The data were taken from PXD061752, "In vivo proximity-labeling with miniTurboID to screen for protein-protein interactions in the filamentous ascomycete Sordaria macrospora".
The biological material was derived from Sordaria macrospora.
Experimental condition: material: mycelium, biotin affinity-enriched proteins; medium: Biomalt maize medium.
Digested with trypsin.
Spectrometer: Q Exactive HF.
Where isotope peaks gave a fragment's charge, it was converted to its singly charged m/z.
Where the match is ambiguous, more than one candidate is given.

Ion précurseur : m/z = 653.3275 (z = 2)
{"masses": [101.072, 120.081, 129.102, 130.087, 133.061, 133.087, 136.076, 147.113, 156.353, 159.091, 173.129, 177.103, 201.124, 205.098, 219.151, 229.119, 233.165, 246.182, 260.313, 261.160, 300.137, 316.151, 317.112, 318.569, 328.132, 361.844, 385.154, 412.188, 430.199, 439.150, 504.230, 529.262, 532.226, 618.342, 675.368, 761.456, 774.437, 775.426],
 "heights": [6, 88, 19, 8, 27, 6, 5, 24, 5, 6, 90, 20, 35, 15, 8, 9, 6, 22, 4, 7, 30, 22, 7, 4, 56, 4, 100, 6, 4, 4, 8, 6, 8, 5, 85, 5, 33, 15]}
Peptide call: C[+39.9949]AIGFVGGSDLVK (favoured)
Ion assignments:
ion	m/z
b4	385.154
immonium F	120.081
y7	675.368
b3	328.132
internal DL-CO	201.124
y8	774.437
a3	300.137
y1	147.113
internal SDL	316.151
y2	246.182
internal GF-CO	177.103
y1-H2O	129.102
internal GF	205.098
internal DL	229.119
y1-NH3	130.087
b5	532.226
a5	504.230
internal GGSD	317.112
y6	618.342